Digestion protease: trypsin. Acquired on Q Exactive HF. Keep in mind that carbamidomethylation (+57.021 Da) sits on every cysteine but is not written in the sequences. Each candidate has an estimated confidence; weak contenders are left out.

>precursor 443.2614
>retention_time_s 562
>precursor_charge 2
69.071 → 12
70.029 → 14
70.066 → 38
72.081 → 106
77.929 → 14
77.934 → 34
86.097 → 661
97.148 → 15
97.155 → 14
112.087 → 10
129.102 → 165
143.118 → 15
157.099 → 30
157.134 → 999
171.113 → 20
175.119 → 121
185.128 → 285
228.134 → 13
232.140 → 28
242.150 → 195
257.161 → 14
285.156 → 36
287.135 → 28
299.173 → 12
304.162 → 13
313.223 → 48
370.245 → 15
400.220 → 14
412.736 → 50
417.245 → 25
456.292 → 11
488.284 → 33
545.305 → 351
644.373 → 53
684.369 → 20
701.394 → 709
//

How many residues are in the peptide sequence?
Residues: 9.

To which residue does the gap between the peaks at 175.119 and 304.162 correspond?
The separation is 129.043, consistent with glutamate (E) at residue mass 129.043.

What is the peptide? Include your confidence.
AIGVGAIER, probability 99%

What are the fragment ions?
* 72.081 = imm(V)
* 86.097 = imm(L/I)
* 112.087 = imm(R-NH3)
* 129.102 = GV-CO internal
* 143.118 = IG-CO internal
* 157.099 = GV internal
* 157.134 = a2
* 171.113 = IG internal
* 175.119 = y1
* 185.128 = b2
* 228.134 = VGA internal
* 242.150 = b3
* 285.156 = GVGA internal
* 287.135 = y2-NH3
* 304.162 = y2
* 400.220 = y3-NH3
* 417.245 = y3
* 488.284 = y4
* 545.305 = y5
* 644.373 = y6
* 684.369 = y7-NH3
* 701.394 = y7

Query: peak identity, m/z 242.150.
You are looking at b3 at m/z 242.150, which corresponds to the first 3 residues (AIG), charge 1+.

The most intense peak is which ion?
You are looking at a2 at m/z 157.134, which corresponds to the first 2 residues (AI), charge 1+, minus CO.